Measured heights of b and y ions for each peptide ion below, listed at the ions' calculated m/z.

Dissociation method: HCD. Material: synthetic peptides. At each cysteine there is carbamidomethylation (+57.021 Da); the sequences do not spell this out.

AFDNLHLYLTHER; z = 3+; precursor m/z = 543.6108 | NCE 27
175.119	3	y1
219.113	10	b2
271.638	1	y4^2
441.220	4	y3
466.253	1	y7^2
534.783	17	y8^2
542.268	7	y4
544.282	3	b9^2
591.325	4	y9^2
648.346	15	y10^2
655.352	6	y5
663.336	2	b11^2
705.860	100	y11^2
779.394	29	y12^2
818.416	11	y6
931.500	8	y7
1068.558	1	y8

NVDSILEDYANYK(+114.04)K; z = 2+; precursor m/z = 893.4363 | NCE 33
214.119	77	b2
329.146	22	b3
389.251	33	y2
416.178	40	b4
552.314	26	y3
666.357	36	y4
737.394	29	y5
900.457	35	y6
1015.484	54	y7
1144.527	85	y8
1257.611	100	y9
1370.695	22	y10
1457.727	22	y11
1572.754	44	y12

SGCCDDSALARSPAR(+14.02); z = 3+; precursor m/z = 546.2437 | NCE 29
145.061	4	b2
189.135	2	y1
305.091	8	b3
336.201	2	y6^2
392.743	2	y7^2
428.262	3	y8^2
444.257	1	y4
471.778	17	y9^2
529.291	19	y10^2
586.805	43	y11^2
666.820	100	y12^2
746.835	19	y13^2
775.346	7	y14^2

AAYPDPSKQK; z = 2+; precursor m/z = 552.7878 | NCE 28
143.081	5	b2
147.113	6	y1
275.171	2	y2
294.179	1	y5^2
306.145	16	b3
351.693	2	y6^2
400.219	54	y7^2
403.198	1	b4
403.266	1	y3
481.751	55	y8^2
517.269	3	y9^2
518.225	2	b5
587.351	49	y5
702.378	8	y6
799.431	100	y7
958.463	3	b9
962.494	7	y8

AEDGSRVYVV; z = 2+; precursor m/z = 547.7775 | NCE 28
118.086	27	y1
201.087	43	b2
217.155	26	y2
308.638	1	b6^2
316.114	7	b3
358.172	7	b7^2
439.704	17	b8^2
489.238	9	b9^2
616.269	8	b6
635.388	3	y5
715.337	27	b7
722.420	5	y6
779.441	28	y7
878.400	88	b8
894.468	100	y8
977.469	55	b9
1023.511	2	y9

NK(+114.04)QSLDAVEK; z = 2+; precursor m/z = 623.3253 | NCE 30
147.113	35	y1
276.155	22	y2
357.188	57	b2
375.224	24	y3
446.261	25	y4
485.247	23	b3
561.288	26	y5
566.304	95	y9^2
674.372	21	y6
761.404	82	y7
889.463	100	y8

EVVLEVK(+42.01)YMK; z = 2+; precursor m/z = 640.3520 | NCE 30
147.113	12	y1
229.118	66	b2
278.153	9	y2
328.187	27	b3
441.217	19	y3
441.271	4	b4
476.762	11	y7^2
526.296	4	y8^2
570.313	3	b5
611.322	33	y4
669.382	2	b6
710.391	58	y5
839.433	99	y6
952.517	100	y7
1051.586	72	y8

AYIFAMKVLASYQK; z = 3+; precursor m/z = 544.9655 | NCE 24
147.113	3	y1
235.108	31	b2
298.656	1	y5^2
348.192	9	b3
438.235	1	y3
525.267	8	y4
534.299	5	y9^2
569.818	21	y10^2
596.304	15	y5
643.352	90	y11^2
697.338	3	b6
699.894	100	y12^2
709.388	10	y6
781.426	11	y13^2
808.456	7	y7
825.433	1	b7
924.501	6	b8
936.551	3	y8

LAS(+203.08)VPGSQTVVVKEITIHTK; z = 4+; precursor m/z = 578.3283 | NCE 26
185.128	9	b2
385.219	1	y3
579.668	14	y16^3
584.358	1	y10^2
612.691	2	y17^3
633.893	1	y11^2
684.417	3	y12^2
820.473	3	y15^2
841.478	1	y7
868.999	100	y16^2
918.533	2	y17^2

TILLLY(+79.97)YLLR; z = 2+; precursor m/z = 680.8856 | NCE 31
175.119	28	y1
215.139	87	b2
288.203	21	y2
328.223	45	b3
441.307	11	b4
460.736	19	y6^2
517.278	13	y7^2
564.350	12	y4
573.820	3	y8^2
807.380	62	y5
920.464	100	y6
1033.548	90	y7
1146.632	85	y8

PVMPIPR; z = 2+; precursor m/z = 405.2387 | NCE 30
175.119	4	y1
197.128	68	b2
241.658	5	y4^2
272.172	14	y2
307.178	2	y5^2
328.169	5	b3
385.256	3	y3
482.309	100	y4
613.349	99	y5
712.417	36	y6

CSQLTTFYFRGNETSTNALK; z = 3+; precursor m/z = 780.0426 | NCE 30
147.113	27	y1
248.070	20	b2
260.197	7	y2
331.234	7	y3
376.129	34	b3
489.213	5	b4
669.344	7	y12^2
750.876	25	y13^2
824.410	20	y14^2
874.934	43	y15^2
925.458	100	y16^2
982.000	54	y17^2
1046.029	29	y18^2
1089.545	18	y19^2